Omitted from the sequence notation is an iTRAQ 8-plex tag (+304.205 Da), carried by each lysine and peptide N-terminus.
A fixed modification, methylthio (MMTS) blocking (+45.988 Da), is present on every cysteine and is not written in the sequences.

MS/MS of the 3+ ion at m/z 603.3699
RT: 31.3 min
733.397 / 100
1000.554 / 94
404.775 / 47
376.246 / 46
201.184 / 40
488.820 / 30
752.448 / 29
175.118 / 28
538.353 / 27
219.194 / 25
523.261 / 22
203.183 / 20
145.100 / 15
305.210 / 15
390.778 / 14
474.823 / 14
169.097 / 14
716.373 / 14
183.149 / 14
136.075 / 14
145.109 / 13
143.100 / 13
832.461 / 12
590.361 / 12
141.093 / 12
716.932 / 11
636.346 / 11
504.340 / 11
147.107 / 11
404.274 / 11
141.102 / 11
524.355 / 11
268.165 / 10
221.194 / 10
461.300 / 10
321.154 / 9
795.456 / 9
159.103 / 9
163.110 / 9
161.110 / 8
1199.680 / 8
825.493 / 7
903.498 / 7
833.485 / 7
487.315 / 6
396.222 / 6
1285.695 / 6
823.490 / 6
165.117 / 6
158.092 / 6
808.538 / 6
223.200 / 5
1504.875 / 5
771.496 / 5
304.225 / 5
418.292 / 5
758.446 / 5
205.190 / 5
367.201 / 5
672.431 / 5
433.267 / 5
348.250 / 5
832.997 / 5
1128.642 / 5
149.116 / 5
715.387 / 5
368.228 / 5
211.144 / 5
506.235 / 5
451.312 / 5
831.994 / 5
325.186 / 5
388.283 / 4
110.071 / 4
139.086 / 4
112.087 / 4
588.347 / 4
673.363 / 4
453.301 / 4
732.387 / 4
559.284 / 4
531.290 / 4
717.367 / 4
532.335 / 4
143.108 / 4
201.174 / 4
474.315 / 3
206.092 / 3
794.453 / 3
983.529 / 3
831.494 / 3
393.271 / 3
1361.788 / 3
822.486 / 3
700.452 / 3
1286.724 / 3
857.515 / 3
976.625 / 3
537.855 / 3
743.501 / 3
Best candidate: AKPAVPIGGAYR
Posterior probability: 0.99
PTMs: only the fixed ones | Formula: C69[13C]14H138N22[15N]2O20 | Precursor mass error: -2.8 ppm | Bonds covered: 9 of 11 | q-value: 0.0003 | Residues the ladder does not order: A10-Y11
Peaks accounted for:
mz,ion
112.087,imm(R-17)
136.075,imm(Y)
141.102,PA-28 internal
158.092,y1-17
169.097,PA internal
175.118,y1
183.149,PI-28 internal
211.144,PI internal
268.165,PAV internal
305.210,cleaved tag
321.154,y2-17
325.186,PIGG internal
348.250,a1
367.201,y7(2+)
376.246,b1
396.222,PIGGA internal
404.775,b2(2+)
453.301,b3(2+)
488.820,b4(2+)
506.235,y5-17
523.261,y5
538.353,b5(2+)
559.284,PIGGAY internal
636.346,y6
700.452,b9(2+)
716.373,y7-17
716.932,y11(2+)
733.397,y7
808.538,b2
832.461,y8
903.498,y9
976.625,b4
983.529,y10-17
1000.554,y10

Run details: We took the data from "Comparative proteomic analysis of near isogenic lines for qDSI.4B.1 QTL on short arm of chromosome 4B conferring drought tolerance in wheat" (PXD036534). Sample from Triticum aestivum. Sample conditions: strain: near-isogenic line pair qDSI.4B.1-8; material: flag leaf; time: 7 days after anthesis; fraction: 8. Enzymatic digestion was performed using trypsin. Which instrument? Q Exactive HF.